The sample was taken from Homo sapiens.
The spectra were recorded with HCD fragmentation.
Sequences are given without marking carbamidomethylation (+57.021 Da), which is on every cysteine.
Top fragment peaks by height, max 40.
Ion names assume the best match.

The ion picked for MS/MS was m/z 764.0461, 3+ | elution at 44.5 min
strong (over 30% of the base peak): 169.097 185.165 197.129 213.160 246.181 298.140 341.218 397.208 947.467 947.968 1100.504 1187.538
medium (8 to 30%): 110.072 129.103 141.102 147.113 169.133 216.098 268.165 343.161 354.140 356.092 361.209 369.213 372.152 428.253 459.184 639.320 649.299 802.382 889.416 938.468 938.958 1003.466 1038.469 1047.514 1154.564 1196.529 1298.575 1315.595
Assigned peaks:
372.152: y3 +HTD
459.184: y4 +S
1038.469: y9
1196.529: y11 +SA
947.467: y18²⁺
1047.514: y20²⁺ +AE
197.129: b2 +VP
268.165: b3 +A
397.208: b4 +E
354.140: y3-H2O
938.468: y18-H2O²⁺
938.958: y18-NH3²⁺
169.133: a2
369.213: a4
298.140: int PAE
110.072: immonium H
947.968: y18²⁺ M+1
What it could be:
* VPAEPSSLLSLSASHNQLSHTD	strong, 90%
Modified residues: none; Precursor mass error: -3.2 ppm; Intensity explained: 40%; Bond coverage: 7 of 21; Protein's organism: Homo sapiens; Observed mass: 2289.116 Da